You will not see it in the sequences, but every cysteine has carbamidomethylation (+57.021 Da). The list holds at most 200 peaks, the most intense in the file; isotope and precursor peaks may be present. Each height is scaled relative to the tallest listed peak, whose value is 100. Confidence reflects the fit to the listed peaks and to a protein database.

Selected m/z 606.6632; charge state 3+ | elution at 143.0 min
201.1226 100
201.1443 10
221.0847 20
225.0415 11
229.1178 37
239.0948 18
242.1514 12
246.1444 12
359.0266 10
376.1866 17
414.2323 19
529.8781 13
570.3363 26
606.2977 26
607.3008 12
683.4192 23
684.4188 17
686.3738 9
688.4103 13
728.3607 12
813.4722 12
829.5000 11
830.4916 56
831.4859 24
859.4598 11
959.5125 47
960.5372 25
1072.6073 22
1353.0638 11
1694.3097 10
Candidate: DLFAEGLLEFLRPAVQ (0.99)
Molecular formula: C85H132N20O24 | Precursor error: -2.5 ppm | Share of listed intensity explained: 65% | Cleavages seen: 10 of 15 | Specificity: one end was not made by the enzyme
Peak annotations: 201.1226 a2, 830.4916 y7, 959.5125 y8, 229.1178 b2, 570.3363 y5, 683.4192 y6, 1072.6073 y9, 414.2323 y4, 376.1866 b3, 684.4188 y6 iso1, 728.3607 b7-H2O, 246.1444 y2, 813.4722 y7-NH3, 859.4598 b8, 686.3738 y12 2+

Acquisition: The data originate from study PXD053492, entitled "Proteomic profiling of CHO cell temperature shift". This one is from Cricetulus griseus. Sample conditions: strain: CHO-K1 (monoclonal antibody producing); material: cells; medium: SFM-II; treatment: temperature shift to 31 °C. For digestion, trypsin was used. Acquired on Orbitrap Eclipse with HCD.